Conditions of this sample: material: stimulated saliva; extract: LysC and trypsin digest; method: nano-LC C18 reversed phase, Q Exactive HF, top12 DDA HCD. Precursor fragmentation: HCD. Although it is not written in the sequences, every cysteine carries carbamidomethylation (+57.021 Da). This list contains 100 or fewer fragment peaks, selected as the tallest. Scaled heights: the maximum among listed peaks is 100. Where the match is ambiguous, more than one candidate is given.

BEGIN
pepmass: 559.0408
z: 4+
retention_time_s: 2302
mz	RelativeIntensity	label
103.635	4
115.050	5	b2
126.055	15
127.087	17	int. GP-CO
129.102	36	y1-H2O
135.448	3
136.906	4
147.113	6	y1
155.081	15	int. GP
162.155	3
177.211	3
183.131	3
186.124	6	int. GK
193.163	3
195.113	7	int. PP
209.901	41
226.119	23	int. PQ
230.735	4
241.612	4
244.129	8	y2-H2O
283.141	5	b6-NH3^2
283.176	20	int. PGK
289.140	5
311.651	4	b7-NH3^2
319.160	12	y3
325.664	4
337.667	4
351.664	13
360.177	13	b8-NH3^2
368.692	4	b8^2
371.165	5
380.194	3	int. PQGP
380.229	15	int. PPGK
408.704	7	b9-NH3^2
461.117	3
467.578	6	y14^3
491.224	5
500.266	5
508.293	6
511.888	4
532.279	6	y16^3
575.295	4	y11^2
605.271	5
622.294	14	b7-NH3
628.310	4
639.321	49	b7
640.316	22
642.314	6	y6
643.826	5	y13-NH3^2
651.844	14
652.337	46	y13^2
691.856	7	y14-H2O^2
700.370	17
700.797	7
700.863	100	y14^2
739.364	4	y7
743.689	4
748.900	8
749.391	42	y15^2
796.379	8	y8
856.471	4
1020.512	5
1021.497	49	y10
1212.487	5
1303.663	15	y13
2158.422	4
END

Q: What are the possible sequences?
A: GGNKPQGPPPPGKPQGPPPQ[Deamidated]GDK (firm)